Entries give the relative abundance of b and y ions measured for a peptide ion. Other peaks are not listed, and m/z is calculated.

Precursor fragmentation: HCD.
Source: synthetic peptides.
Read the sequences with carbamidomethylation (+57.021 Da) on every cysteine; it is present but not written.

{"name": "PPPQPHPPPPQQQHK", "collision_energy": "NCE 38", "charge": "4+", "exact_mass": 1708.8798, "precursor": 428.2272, "peakList": {"147.113": [0.18, "y1"],"195.113": [0.32, "b2"],"284.172": [0.43, "y2"],"327.672": [1.00, "b6^2"],"376.198": [0.96, "b7^2"],"383.204": [0.14, "y6^2"],"412.230": [0.07, "y3"],"420.224": [0.62, "b4"],"424.724": [0.39, "b8^2"],"431.730": [0.35, "y7^2"],"480.257": [0.39, "y8^2"],"517.277": [0.14, "b5"],"528.783": [0.26, "y9^2"],"540.289": [0.12, "y4"],"654.336": [0.79, "b6"],"765.400": [0.44, "y6"],"862.453": [0.45, "y7"],"959.506": [0.20, "y8"],"1056.558": [0.20, "y9"]}}

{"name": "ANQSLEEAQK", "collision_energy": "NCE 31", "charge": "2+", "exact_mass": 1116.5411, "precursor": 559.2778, "peakList": {"147.113": [0.22, "y1"],"186.087": [0.27, "b2"],"275.171": [0.14, "y2"],"314.146": [0.19, "b3"],"346.208": [0.19, "y3"],"475.251": [0.31, "y4"],"604.294": [0.52, "y5"],"717.378": [0.36, "y6"],"804.410": [1.00, "y7"],"932.468": [0.25, "y8"]}}

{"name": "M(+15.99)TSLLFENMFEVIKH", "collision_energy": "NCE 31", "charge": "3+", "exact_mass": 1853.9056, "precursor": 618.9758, "peakList": {"156.077": [1.00, "y1"],"248.666": [0.02, "y4^2"],"249.090": [0.65, "b2"],"284.172": [0.45, "y2"],"313.187": [0.02, "y5^2"],"336.122": [0.09, "b3"],"386.721": [0.19, "y6^2"],"397.256": [0.27, "y3"],"449.206": [0.13, "b4"],"452.241": [0.12, "y7^2"],"496.324": [0.31, "y4"],"509.263": [0.18, "y8^2"],"562.291": [0.21, "b5"],"573.784": [0.15, "y9^2"],"625.367": [0.45, "y5"],"647.318": [0.65, "y10^2"],"703.860": [0.44, "y11^2"],"709.359": [0.08, "b6"],"760.403": [0.16, "y12^2"],"772.435": [0.63, "y6"],"803.919": [0.28, "y13^2"],"838.401": [0.07, "b7"],"850.425": [0.02, "b14^2"],"854.442": [0.06, "y14^2"],"903.476": [0.14, "y7"],"952.444": [0.10, "b8"],"1017.519": [0.21, "y8"],"1083.485": [0.04, "b9"],"1146.561": [0.18, "y9"],"1293.630": [0.17, "y10"],"1406.714": [0.04, "y11"]}}

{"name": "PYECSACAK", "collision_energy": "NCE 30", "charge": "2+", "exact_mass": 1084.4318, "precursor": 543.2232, "peakList": {"147.113": [0.19, "y1"],"218.150": [0.13, "y2"],"261.123": [0.44, "b2"],"378.181": [0.16, "y3"],"390.166": [0.25, "b3"],"449.218": [0.10, "y4"],"494.697": [0.03, "y8^2"],"536.250": [0.14, "y5"],"696.280": [0.42, "y6"],"708.266": [0.04, "b6"],"825.323": [1.00, "y7"],"988.386": [0.79, "y8"]}}

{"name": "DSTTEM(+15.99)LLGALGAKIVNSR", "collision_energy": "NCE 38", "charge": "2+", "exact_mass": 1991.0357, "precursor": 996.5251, "peakList": {"175.119": [0.12, "y1"],"203.066": [0.05, "b2"],"262.151": [0.07, "y2"],"304.114": [0.01, "b3"],"376.194": [0.15, "y3"],"405.162": [0.02, "b4"],"475.262": [0.20, "y4"],"479.296": [0.02, "y9^2"],"514.814": [0.01, "y10^2"],"534.204": [0.07, "b5"],"543.325": [0.04, "y11^2"],"588.346": [0.15, "y5"],"599.867": [0.05, "y12^2"],"656.409": [0.03, "y13^2"],"681.240": [0.07, "b6"],"716.441": [0.12, "y6"],"729.927": [0.01, "y14^2"],"787.478": [0.10, "y7"],"794.324": [0.03, "b7"],"844.500": [0.48, "y8"],"957.584": [0.32, "y9"],"1028.621": [0.20, "y10"],"1085.643": [1.00, "y11"],"1198.727": [0.49, "y12"],"1311.811": [0.15, "y13"]}}

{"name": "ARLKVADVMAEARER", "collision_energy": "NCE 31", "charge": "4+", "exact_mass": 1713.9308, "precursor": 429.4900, "peakList": {"175.119": [0.34, "y1"],"228.146": [0.10, "b2"],"235.166": [0.03, "b4^2"],"266.154": [0.54, "y4^2"],"284.700": [0.25, "b5^2"],"288.145": [0.01, "y7^3"],"304.162": [0.04, "y2"],"320.219": [0.10, "b6^2"],"330.675": [0.03, "y5^2"],"341.230": [0.08, "b3"],"366.193": [0.27, "y6^2"],"377.732": [0.15, "b7^2"],"427.266": [0.07, "b8^2"],"431.714": [0.84, "y7^2"],"458.910": [0.01, "y12^3"],"460.263": [0.01, "y3"],"469.325": [0.54, "b4"],"471.266": [0.01, "b13^3"],"481.248": [0.85, "y8^2"],"492.787": [0.03, "b9^2"],"514.280": [0.07, "b14^3"],"531.300": [0.04, "y4"],"538.761": [0.93, "y9^2"],"568.393": [0.09, "b5"],"574.280": [1.00, "y10^2"],"592.826": [0.02, "b11^2"],"623.814": [0.13, "y11^2"],"628.345": [0.01, "b12^2"],"639.430": [0.05, "b6"],"660.342": [0.03, "y5"],"731.379": [0.04, "y6"],"754.457": [0.07, "b7"],"862.420": [0.01, "y7"]}}